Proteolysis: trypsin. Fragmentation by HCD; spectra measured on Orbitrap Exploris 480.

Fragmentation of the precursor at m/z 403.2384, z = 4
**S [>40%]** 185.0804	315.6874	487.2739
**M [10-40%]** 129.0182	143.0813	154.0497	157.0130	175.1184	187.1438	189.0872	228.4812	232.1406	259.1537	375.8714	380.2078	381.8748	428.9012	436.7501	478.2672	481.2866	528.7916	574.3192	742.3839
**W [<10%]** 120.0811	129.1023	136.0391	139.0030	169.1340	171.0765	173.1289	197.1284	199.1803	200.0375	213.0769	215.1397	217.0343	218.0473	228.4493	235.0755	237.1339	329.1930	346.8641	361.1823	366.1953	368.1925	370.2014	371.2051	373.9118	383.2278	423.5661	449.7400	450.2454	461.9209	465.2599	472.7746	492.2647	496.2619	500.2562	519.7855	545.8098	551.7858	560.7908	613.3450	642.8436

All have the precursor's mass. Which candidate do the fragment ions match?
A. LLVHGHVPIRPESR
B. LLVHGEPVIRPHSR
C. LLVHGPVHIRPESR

B

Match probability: 0.99
Fragment assignments: 175.1184 (y1); 199.1803 (a2); 383.2278 (y6^2); 428.9012 (y11^3); 461.9209 (y12^3); 472.7746 (y8-17^2); 481.2866 (y8^2); 496.2619 (y4); 545.8098 (y9^2); 574.3192 (y10^2); 642.8436 (y11^2)